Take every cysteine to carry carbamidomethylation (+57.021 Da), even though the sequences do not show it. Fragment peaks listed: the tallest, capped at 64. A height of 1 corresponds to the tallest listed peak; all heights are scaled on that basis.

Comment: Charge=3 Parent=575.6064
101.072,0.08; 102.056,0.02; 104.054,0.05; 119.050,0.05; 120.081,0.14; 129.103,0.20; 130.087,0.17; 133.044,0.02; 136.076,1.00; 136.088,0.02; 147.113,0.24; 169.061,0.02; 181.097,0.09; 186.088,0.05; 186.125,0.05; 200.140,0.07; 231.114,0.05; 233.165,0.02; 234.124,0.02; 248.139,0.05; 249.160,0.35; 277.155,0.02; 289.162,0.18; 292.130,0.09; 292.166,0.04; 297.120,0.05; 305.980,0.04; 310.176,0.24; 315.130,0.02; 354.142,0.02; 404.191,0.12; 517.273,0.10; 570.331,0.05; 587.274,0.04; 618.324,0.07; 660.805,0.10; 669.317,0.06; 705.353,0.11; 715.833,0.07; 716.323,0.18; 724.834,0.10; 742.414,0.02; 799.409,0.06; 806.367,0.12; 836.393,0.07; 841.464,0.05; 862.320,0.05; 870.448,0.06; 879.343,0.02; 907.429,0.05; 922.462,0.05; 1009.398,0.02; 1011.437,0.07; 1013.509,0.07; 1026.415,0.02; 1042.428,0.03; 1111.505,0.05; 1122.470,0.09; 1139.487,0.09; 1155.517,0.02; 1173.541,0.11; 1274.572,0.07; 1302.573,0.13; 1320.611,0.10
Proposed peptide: IYQFCGDRDFLYK
Confidence: 0.99
Mods: only the fixed ones | Molecular formula: C80H113N19O22S | Precursor mass error: -3.2 ppm | Share of listed intensity explained: 64% | Bond coverage: 10 of 12 | Organism: Clostridioides difficile | Observed mass: 1723.797 Da | Residues the ladder does not order: G6-D7, R8-D9
Peak identities: 147.113 = y1, 310.176 = y2, 570.331 = y4, 841.464 = y6, 1013.509 = y8, 1173.541 = y9, 587.274 = y9(2+), 1320.611 = y10, 660.805 = y10(2+), 724.834 = y11(2+), 806.367 = y12(2+), 277.155 = b2, 1302.573 = b10, 129.103 = y1-18, 130.087 = y1-17, 292.166 = y2-18, 1155.517 = y9-18, 715.833 = y11-18(2+), 716.323 = y11-17(2+), 249.160 = a2, 1274.572 = a10, 292.130 = int. YQ, 101.072 = Q immonium, 120.081 = F immonium, 133.044 = C(cam) immonium, 136.076 = Y immonium

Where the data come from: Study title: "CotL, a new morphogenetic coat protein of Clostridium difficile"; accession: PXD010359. In terms of species, the sample is from Clostridioides difficile 630. Conditions of this sample: strain: 630; material: spores; extract: total spore proteins, urea 8 M. The peptides result from digestion with trypsin. The peptide ions were fragmented by HCD; the mass spectrometer was Q Exactive HF.